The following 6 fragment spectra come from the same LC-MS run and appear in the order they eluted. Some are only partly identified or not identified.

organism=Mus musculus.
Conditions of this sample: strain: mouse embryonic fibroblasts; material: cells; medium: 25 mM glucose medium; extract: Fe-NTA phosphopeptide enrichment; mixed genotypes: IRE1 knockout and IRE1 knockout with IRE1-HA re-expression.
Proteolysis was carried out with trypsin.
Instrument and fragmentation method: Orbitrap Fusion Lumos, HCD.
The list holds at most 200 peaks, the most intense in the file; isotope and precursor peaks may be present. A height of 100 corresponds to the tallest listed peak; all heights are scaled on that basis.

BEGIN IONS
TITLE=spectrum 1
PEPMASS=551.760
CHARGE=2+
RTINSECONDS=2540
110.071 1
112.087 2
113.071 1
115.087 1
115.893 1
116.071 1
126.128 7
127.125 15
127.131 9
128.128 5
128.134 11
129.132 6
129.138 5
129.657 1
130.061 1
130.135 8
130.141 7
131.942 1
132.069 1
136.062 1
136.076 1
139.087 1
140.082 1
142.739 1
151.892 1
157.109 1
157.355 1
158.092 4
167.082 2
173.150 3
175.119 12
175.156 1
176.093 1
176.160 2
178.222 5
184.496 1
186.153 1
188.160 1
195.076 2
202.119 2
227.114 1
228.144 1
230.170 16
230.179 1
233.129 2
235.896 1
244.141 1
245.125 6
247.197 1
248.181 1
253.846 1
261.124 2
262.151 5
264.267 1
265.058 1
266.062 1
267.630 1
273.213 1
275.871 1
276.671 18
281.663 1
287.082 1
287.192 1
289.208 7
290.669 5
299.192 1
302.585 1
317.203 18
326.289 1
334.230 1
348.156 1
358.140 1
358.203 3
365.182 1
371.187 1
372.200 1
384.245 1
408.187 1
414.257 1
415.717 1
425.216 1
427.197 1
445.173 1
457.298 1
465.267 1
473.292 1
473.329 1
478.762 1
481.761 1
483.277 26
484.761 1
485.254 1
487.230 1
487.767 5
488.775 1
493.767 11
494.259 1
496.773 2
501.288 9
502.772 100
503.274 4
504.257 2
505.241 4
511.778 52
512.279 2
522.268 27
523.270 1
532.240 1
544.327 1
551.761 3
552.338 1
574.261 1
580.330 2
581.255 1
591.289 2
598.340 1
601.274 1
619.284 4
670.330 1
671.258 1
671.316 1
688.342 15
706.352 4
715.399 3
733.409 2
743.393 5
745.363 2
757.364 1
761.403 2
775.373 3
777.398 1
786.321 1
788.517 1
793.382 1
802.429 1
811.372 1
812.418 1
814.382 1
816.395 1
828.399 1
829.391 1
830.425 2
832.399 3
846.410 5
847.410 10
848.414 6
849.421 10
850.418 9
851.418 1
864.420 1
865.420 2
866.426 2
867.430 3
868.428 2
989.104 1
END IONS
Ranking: {"[+229.1629]-SPS[+79.9663]PYSR": "high"}
Matched intensity: 58% | Bond coverage: 6 of 6 | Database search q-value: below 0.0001 | Residues the ladder does not order: none
Fragment matches: precursor-H3PO4++ (502.772); y4 (522.268); b3-H3PO4 (483.277); b1 (317.203); tag ion (230.170); reporter ion (127.125); y6-H3PO4 (688.342); y1 (175.119); reporter ion (128.134); reporter ion (127.131); reporter ion (130.135); reporter ion (126.128); a1 (289.208); reporter ion (130.141); reporter ion (129.132); y2-NH3 (245.125); reporter ion (129.138); reporter ion (128.128); b5-H3PO4 (743.393); y2 (262.151); y4-NH3 (505.241); y1-NH3 (158.092); precursor-H3PO4++ M+1 (503.274); precursor++ (551.761); y4-H2O (504.257); int PY-CO (233.129); y5-H3PO4 (591.289); R-NH3 immonium (112.087); b6-H3PO4 (830.425); int PY (261.124); b4-H3PO4 (580.330); y2-H2O (244.141); Y immonium (136.076); y3 (425.216); y4 M+1 (523.270); y3-NH3 (408.187); int PYS (348.156); b2 (414.257); b3 (581.255); y6 (786.321); y5-H2O (671.258); int PS[+79.9663] (265.058); y1-H2O (157.109)

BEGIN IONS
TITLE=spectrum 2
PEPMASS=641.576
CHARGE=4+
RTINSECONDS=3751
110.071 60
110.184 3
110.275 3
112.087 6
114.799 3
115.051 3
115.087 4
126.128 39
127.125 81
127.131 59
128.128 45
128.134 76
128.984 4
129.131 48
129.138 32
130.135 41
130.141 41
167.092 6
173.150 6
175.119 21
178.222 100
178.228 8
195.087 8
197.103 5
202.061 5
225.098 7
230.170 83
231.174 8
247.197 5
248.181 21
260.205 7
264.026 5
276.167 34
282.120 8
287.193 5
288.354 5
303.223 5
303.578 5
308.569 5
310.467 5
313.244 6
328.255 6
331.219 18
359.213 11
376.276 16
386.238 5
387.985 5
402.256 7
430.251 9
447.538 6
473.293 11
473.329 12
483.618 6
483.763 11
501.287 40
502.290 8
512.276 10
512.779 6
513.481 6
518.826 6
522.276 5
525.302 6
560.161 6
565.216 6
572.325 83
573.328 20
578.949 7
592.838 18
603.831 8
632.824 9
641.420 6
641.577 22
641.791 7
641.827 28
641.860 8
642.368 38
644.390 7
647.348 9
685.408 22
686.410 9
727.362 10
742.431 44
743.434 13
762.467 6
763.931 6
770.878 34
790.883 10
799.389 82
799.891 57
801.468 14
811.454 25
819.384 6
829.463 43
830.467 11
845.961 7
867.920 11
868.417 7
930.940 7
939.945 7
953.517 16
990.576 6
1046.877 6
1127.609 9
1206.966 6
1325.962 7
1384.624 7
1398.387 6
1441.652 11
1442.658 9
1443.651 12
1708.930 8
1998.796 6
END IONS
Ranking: {"[+229.1629]-EAAALGSHGSC[+57.0215]SSEVEK[+229.1629]ETR": "very high"}
Matched intensity: 73% | Bond coverage: 16 of 19 | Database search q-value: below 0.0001 | Residues the ladder does not order: S13-E14, V15-E16, K17-E18
Fragment matches: b4 (572.325); tag ion (230.170); y12++ (799.389); reporter ion (127.125); reporter ion (128.134); H immonium (110.071); reporter ion (127.131); y12++ M+1 (799.891); reporter ion (129.131); reporter ion (128.128); b6 (742.431); b7 (829.463); reporter ion (130.135); reporter ion (130.141); b3 (501.287); reporter ion (126.128); y11++ (770.878); y2 (276.167); reporter ion (129.138); precursor++++ M+1 (641.827); b7-H2O (811.454); precursor++++ (641.577); b5 (685.408); y1 (175.119); b4 M+1 (573.328); a1 (331.219); a7 (801.468); b6 M+1 (743.434); b7 M+1 (830.467); a3 (473.293); b8++ (483.763); y13++ (867.920); b1 (359.213); b9++ (512.276); y10++ (727.362); y12-NH3++ (790.883); y9++ (647.348); b2 (430.251); b5 M+1 (686.410); tag ion M+1 (231.174); b3 M+1 (502.290); int GSH (282.120); y8++ (603.831); int HG (195.087); a2 (402.256); int SH (225.098); y13++ M+1 (868.417); y15-H2O++ (930.940); y15++ (939.945); y13+++ (578.949); b9++ M+1 (512.779); y4 (762.467); y6 (990.576); R-NH3 immonium (112.087); int HG-CO (167.092); int SH-CO (197.103)

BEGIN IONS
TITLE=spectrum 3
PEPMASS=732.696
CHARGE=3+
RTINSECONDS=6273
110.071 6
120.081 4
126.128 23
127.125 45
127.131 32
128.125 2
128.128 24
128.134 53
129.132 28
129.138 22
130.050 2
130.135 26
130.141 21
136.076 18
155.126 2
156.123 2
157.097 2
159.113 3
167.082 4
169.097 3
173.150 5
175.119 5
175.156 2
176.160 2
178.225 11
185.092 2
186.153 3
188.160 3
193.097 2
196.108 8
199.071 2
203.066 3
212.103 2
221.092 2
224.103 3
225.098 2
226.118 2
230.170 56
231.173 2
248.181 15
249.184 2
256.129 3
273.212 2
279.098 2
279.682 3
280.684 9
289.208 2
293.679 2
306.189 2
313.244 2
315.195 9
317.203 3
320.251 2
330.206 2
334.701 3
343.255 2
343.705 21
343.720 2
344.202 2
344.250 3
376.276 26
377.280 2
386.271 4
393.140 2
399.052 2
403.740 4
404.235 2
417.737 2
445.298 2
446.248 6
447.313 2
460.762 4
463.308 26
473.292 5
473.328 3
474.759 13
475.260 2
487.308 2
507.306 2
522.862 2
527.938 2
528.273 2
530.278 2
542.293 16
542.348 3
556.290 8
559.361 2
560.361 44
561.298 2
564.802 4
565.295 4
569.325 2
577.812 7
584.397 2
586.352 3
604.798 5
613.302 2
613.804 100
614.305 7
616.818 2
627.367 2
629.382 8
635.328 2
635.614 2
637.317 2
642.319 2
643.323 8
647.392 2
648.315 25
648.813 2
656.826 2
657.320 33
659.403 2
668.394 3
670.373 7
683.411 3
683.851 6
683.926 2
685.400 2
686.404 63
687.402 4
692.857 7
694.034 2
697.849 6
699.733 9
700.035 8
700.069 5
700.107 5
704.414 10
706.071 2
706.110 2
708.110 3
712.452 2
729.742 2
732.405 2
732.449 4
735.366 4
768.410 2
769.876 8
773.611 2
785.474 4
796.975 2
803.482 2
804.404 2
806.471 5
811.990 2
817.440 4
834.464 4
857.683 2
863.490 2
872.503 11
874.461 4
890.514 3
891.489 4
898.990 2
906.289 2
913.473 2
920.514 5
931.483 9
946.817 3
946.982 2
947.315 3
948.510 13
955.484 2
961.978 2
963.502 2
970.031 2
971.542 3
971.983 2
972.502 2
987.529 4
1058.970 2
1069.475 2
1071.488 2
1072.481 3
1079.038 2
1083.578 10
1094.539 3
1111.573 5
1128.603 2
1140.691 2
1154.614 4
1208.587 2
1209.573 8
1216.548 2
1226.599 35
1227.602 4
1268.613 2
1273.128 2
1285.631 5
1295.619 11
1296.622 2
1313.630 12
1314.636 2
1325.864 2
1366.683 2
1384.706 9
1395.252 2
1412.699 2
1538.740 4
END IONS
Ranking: {"[+229.1629]-RAETFGGYDSVGS[+79.9663]PSK[+229.1629]": "very high"}
Matched intensity: 74% | Bond coverage: 14 of 15 | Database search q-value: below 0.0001 | Residues the ladder does not order: A2-E3
Fragment matches: b9++ (613.804); y5-H3PO4 (686.404); tag ion (230.170); reporter ion (128.134); reporter ion (127.125); y3 (560.361); b9 (1226.599); b10++ (657.320); reporter ion (127.131); reporter ion (129.132); y2 (463.308); reporter ion (130.135); y1 (376.276); b10-H2O++ (648.315); reporter ion (128.128); reporter ion (126.128); reporter ion (129.138); y5-H3PO4++ (343.705); reporter ion (130.141); Y immonium (136.076); b7 (948.510); b7++ (474.759); b10 (1313.630); y7-H3PO4 (872.503); b10-H2O (1295.619); a8 (1083.578); y3++ (280.684); b7-NH3 (931.483); y4-H3PO4++ (315.195); a11 (1384.706); precursor-H3PO4+++ (700.035); b13-H3PO4++ (769.876); y4-H3PO4 (629.382); b8++ (556.290); b9-NH3 (1209.573); b4-NH3 (670.373); b9++ M+1 (614.305); b6++ (446.248); b11-H2O++ (697.849); b9-H2O++ (604.798); a7 (920.514); a10 (1285.631); a5 (806.471); b8 (1111.573); b6-NH3 (874.461); y8-H3PO4 (987.529); y5-H3PO4 M+1 (687.402); b1 (386.271); b12++ (735.366); b6 (891.489); b5-NH3 (817.440); b13-H3PO4 (1538.740); y6-H3PO4 (785.474); int PS-H2O (167.082); F immonium (120.081); b9 M+1 (1227.602); b5 (834.464); b8-NH3 (1094.539); b3 (586.352); y3-H2O (542.348); int DS (203.066); b11 (1412.699); int GY-CO (193.097); y2-H2O (445.298); b3++ (293.679); int YD (279.098); b5++ (417.737); b3-NH3 (569.325); y1 M+1 (377.280); reporter ion (128.125); b10-H2O M+1 (1296.622); int PS (185.092); b7++ M+1 (475.260); a6 (863.490); int VG (157.097); b4++ (344.202); int GGYD (393.140); int GY (221.092); b10 M+1 (1314.636); b10-H2O++ M+1 (648.813); tag ion M+1 (231.173); b9-H2O (1208.587)

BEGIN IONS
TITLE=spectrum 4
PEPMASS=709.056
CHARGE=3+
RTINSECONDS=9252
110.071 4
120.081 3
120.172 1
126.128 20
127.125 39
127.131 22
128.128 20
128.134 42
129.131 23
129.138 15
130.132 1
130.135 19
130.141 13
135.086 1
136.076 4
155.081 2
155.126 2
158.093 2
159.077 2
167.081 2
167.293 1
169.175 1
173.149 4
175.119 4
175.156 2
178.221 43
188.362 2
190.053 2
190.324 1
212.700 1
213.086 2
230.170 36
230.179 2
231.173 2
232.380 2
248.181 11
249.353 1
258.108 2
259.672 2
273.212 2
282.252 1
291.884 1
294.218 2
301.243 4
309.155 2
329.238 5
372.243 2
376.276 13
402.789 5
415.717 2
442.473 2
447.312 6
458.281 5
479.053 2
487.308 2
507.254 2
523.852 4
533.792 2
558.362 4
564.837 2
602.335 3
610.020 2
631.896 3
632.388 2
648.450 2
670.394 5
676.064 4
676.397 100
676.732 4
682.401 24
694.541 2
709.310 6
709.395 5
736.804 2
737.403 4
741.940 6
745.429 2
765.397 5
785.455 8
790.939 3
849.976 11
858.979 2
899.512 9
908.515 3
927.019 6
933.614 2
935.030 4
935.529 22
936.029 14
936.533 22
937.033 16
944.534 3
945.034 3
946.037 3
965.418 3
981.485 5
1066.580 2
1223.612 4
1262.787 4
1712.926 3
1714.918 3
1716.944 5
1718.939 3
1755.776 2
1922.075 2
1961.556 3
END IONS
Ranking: {"[+229.1629]-VESGYFS[+79.9663]LEK[+229.1629]AK[+229.1629]": "very high"}
Matched intensity: 60% | Bond coverage: 9 of 11 | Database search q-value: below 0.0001 | Residues the ladder does not order: S3-G4, F6-S7
Fragment matches: precursor-H3PO4+++ (676.397); reporter ion (128.134); reporter ion (127.125); tag ion (230.170); reporter ion (129.131); reporter ion (127.131); reporter ion (126.128); reporter ion (128.128); reporter ion (130.135); reporter ion (129.138); reporter ion (130.141); y1 (376.276); y11-H3PO4++ (849.976); y10-H3PO4++ (785.455); y2 (447.312); y9-H3PO4++ (741.940); b1 (329.238); b2 (458.281); b7-H3PO4 (981.485); y3++ (402.789); b5 (765.397); y5++ (523.852); Y immonium (136.076); b9-H3PO4 (1223.612); a1 (301.243); a5 (737.403); y6-H3PO4++ (558.362); precursor-H3PO4+++ M+1 (676.732); y7-H3PO4 (1262.787); b4 (602.335); F immonium (120.081); y7-H3PO4++ (631.896); int EK[+229.1629] (487.308); y4 (933.614); tag ion M+1 (231.173); reporter ion (130.132)

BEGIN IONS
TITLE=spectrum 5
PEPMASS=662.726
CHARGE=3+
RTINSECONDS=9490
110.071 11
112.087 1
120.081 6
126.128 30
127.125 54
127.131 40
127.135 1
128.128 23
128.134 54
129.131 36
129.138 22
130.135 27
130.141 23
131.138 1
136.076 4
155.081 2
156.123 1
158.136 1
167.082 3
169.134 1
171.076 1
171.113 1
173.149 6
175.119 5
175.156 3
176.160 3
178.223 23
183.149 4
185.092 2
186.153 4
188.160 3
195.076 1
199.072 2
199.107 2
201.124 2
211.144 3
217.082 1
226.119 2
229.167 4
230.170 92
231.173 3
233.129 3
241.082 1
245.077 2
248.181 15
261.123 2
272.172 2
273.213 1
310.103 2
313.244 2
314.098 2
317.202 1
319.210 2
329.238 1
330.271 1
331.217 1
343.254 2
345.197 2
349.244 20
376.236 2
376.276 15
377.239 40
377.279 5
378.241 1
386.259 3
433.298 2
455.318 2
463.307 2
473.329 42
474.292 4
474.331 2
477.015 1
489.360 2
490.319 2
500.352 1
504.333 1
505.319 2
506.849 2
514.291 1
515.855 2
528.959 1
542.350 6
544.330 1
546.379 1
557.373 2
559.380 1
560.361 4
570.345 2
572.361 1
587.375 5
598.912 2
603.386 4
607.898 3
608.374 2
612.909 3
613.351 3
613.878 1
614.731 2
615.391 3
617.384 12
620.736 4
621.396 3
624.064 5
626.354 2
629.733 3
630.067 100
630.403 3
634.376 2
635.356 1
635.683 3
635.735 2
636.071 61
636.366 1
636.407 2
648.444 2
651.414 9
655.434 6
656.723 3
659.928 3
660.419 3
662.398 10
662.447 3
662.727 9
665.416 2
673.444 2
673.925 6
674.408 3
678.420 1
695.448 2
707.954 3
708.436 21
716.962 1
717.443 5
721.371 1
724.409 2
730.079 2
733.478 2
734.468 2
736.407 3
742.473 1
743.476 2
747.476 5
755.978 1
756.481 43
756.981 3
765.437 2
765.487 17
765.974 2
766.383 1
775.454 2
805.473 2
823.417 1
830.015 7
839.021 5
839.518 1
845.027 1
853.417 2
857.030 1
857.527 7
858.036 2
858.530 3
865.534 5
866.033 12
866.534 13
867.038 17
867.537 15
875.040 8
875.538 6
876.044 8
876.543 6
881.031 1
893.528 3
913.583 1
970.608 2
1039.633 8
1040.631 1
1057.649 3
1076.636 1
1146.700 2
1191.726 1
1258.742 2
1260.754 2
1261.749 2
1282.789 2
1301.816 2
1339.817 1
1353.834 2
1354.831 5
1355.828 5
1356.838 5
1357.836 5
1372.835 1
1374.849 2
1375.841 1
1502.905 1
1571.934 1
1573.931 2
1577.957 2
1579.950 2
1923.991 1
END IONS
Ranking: {"[+229.1629]-FPISTTK[+229.1629]IS[+79.9663]PK[+229.1629]": "moderate", "[+229.1629]-FPISTT[+79.9663]K[+229.1629]ISPK[+229.1629]": "very low"}
Fragment matches, taking the likeliest candidate: precursor-H3PO4+++ (630.067); tag ion (230.170); reporter ion (127.125); reporter ion (128.134); y10-H3PO4++ (756.481); y2 (473.329); reporter ion (127.131); b1 (377.239); reporter ion (129.131); reporter ion (126.128); reporter ion (130.135); reporter ion (128.128); reporter ion (130.141); reporter ion (129.138); b9-H3PO4++ (708.436); a1 (349.244); y1 (376.276); b7++ (617.384); y8-H3PO4++ (651.414); precursor+++ (662.727); int PISTTK[+229.1629] (857.527); F immonium (120.081); b8++ (673.925); y3-H3PO4 (542.350); y4-H3PO4 (655.434); b3 (587.375); y1 M+1 (377.279); int PI-CO (183.149); int TTK[+229.1629] (560.361); b2 (474.292); precursor-H3PO4+++ M+1 (630.403); precursor-H2O+++ (656.723); b4 (674.408); tag ion M+1 (231.173); y7-H3PO4++ (607.898); y9-H3PO4++ (707.954); int PISTTK[+229.1629] M+1 (858.530); int PI (211.144); y10-H3PO4++ M+1 (756.981); int TTK[+229.1629]I (673.444); b5 (775.454); int IS (201.124); b7-H2O++ (608.374); y2-H2O (455.318); y5-H3PO4++ (506.849); y8-H3PO4 (1301.816); b8-NH3++ (665.416); y2 M+1 (474.331); y6-H3PO4++ (557.373); y10++ (805.473); a3 (559.380); b1 M+1 (378.241); reporter ion (131.138); reporter ion (127.135)

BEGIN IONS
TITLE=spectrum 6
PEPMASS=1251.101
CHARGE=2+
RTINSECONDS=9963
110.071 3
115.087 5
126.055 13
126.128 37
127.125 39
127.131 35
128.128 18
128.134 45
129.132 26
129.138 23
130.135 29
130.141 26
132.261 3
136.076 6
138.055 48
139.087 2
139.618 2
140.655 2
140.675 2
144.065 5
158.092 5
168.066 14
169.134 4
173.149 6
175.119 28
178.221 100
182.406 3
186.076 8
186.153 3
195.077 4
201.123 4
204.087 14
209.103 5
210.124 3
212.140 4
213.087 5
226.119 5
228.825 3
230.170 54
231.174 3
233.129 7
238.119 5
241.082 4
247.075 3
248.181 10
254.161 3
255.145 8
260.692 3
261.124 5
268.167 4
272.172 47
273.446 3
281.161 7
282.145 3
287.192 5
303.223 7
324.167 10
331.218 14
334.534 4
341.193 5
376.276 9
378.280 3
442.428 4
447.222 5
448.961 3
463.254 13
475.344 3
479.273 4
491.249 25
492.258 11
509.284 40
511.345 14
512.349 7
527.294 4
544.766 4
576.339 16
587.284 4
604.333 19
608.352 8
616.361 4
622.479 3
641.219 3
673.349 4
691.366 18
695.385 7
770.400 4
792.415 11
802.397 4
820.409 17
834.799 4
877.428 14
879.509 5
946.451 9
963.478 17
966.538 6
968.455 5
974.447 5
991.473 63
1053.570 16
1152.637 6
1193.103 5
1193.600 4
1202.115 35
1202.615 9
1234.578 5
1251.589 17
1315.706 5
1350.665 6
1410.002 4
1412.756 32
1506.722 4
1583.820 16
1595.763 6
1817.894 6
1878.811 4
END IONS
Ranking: {"[+229.1629]-TC[+57.0215]LSEGNPYVSSALSVPAS[+79.9663]PR": "very high"}
Matched intensity: 66% | Bond coverage: 11 of 20 | Residues the ladder does not order: P8-V10, S11-A13, L14-S19
Fragment matches: b7 (991.473); tag ion (230.170); y2 (272.172); reporter ion (128.134); y5-H3PO4 (509.284); reporter ion (127.125); reporter ion (126.128); precursor-H3PO4++ (1202.115); reporter ion (127.131); y14-H3PO4 (1412.756); reporter ion (130.135); y1 (175.119); reporter ion (129.132); reporter ion (130.141); b2 (491.249); reporter ion (129.138); b3 (604.333); b4 (691.366); reporter ion (128.128); b5 (820.409); a7 (963.478); y16-H3PO4 (1583.820); y11-H3PO4 (1053.570); a3 (576.339); b6 (877.428); b1 (331.218); a2 (463.254); y16-H3PO4++ (792.415); precursor-H3PO4++ M+1 (1202.615); y6-H3PO4 (608.352); y2-NH3 (255.145); int PY-CO (233.129); a1 (303.223); y7-H3PO4 (695.385); b13 (1595.763); Y immonium (136.076); y12-H3PO4 (1152.637); b10 (1350.665); y10-H3PO4 (966.538); int PYVS (447.222); y13-H3PO4 (1315.706); y9-H3PO4 (879.509); int PY (261.124); y3-H3PO4 (341.193); y1-NH3 (158.092); b7-NH3 (974.447); b12-H2O (1506.722); b5-H2O (802.397); int LS (201.123); b4-H2O (673.349); int VPA (268.167); y11-H3PO4++ (527.294); y2-H2O (254.161); tag ion M+1 (231.174)